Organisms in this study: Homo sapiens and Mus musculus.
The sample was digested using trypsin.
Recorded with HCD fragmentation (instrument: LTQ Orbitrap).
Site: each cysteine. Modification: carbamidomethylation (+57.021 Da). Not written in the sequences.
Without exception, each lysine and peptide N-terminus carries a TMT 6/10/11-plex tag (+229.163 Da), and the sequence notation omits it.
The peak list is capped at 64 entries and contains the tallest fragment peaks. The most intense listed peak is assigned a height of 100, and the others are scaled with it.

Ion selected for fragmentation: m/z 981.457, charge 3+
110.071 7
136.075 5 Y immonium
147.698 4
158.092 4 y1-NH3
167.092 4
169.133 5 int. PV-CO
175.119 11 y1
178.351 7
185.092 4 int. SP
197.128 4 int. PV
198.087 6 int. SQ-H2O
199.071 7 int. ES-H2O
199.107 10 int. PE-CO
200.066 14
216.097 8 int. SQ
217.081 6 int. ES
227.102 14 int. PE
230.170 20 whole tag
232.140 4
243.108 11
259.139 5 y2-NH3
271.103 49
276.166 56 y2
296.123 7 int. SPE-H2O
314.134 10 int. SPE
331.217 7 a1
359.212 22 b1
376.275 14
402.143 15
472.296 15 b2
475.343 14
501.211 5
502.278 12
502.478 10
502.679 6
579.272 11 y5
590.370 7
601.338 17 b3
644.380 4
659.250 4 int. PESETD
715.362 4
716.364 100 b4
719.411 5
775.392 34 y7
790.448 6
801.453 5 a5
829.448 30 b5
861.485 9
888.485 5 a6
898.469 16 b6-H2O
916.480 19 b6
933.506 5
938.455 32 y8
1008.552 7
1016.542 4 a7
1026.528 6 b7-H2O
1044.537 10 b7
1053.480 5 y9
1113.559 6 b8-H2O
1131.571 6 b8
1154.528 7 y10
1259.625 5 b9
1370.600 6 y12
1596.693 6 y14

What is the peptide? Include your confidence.
EIEDLSQSQSPESETDYPVSTDTR
Conf.: firm

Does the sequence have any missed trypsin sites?
No site was missed.